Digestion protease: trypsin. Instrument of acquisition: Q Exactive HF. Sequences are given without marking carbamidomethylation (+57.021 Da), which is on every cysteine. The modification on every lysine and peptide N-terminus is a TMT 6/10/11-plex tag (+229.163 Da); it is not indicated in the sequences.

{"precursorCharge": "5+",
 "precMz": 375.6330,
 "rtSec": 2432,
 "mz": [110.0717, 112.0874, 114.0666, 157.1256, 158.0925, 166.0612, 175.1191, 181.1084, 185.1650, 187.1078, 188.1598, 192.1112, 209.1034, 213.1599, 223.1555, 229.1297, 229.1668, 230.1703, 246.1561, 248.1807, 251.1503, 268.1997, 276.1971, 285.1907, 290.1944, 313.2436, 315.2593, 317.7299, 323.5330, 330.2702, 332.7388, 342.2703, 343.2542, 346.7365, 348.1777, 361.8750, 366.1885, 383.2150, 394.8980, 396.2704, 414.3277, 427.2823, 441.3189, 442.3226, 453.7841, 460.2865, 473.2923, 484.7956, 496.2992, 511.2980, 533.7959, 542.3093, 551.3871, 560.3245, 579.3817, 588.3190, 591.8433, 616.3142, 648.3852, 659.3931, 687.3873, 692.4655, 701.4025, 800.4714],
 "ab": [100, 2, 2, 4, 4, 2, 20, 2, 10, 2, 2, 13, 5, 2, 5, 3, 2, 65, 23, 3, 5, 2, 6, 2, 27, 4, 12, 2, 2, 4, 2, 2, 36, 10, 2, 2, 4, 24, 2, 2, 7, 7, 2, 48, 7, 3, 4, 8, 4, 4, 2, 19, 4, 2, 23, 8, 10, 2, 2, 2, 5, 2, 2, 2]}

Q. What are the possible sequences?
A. LVHLVDDKIHAR
ID confidence: 0.99
Competing matches: nothing close

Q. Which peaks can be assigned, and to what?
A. 110.0717 = immonium H | 112.0874 = immonium R-17 | 158.0925 = y1-17 | 175.1191 = y1 | 181.1084 = internal-HA-28 | 185.1650 = internal-LV-28 | 192.1112 = y3^2 | 209.1034 = internal-HA | 213.1599 = internal-LV | 223.1555 = internal-HL-28 | 229.1297 = y2-17 | 230.1703 = cleaved tag | 246.1561 = y2 | 251.1503 = internal-HL | 285.1907 = y5^3 | 290.1944 = b3^2 | 315.2593 = a1 | 323.5330 = y6^3 | 343.2542 = b1 | 346.7365 = b4^2 | 361.8750 = y7^3 | 366.1885 = y3-17 | 383.2150 = y3 | 394.8980 = y8^3 | 396.2704 = b5^2 | 414.3277 = a2 | 427.2823 = y5^2 | 442.3226 = b2 | 453.7841 = b6^2 | 460.2865 = b8^3 | 473.2923 = internal-DK | 484.7956 = y6^2 | 496.2992 = y4 | 511.2980 = b7^2 | 533.7959 = y7-17^2 | 542.3093 = y7^2 | 551.3871 = a3 | 579.3817 = b3 | 588.3190 = internal-DDK | 591.8433 = y8^2 | 648.3852 = y9^2 | 687.3873 = internal-VDDK | 692.4655 = b4 | 701.4025 = internal-DDKI

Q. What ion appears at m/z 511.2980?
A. Ion: b7^2. m/z: 511.2980. Corresponds to the first 7 residues (LVHLVDD), charge 2+.

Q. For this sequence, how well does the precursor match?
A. The theoretical value, m/z 375.6333, yields a relative error of -0.9 ppm.

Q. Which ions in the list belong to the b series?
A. b1, b2, b3, b4, b5, b6, b7 and b8.

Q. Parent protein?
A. DNA-directed RNA polymerase subunit beta (rpoB, Q31N17), residues 952 to 963 (shared; other genes: 1).